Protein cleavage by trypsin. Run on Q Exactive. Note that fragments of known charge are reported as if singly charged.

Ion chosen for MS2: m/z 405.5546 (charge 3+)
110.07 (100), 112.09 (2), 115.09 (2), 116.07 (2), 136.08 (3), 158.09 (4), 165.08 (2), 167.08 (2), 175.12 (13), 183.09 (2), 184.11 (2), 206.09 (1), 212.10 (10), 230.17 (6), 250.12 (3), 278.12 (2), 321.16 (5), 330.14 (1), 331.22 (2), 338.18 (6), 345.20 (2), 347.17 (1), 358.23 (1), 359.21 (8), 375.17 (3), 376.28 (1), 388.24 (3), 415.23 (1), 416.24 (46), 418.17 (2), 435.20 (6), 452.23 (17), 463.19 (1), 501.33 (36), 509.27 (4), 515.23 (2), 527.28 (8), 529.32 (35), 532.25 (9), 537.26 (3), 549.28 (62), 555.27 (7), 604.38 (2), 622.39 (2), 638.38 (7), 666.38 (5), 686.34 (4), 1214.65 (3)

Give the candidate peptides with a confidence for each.
[+229.1629]-EGIHPNYR (confidence 0.99)

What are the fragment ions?
110.07 [immonium H]; 112.09 [immonium R-NH3]; 136.08 [immonium Y]; 158.09 [y1-NH3+]; 175.12 [y1+]; 184.11 [internal PN-CO]; 212.10 [internal PN]; 230.17 [cleaved tag]; 250.12 [internal NY-CO]; 278.12 [internal NY]; 321.16 [y2-NH3+]; 331.22 [a1+]; 338.18 [y2+]; 359.21 [b1+]; 375.17 [internal PNY]; 388.24 [a2+]; 416.24 [b2+]; 435.20 [y3-NH3+]; 452.23 [y3+]; 501.33 [a3+]; 529.32 [b3+]; 532.25 [y4-NH3+]; 549.28 [y4+]; 638.38 [a4+]; 666.38 [b4+]; 686.34 [y5+]; 1214.65 [prec+]

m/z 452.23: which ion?
Peak at m/z 452.23, assigned y3+: the last 3 residues (NYR), charge 1+.

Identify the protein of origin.
Large ribosomal subunit protein bL31B (rpmE2, Q0K929), residues 3 to 10.

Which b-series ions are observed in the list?
b1, b2, b3 and b4.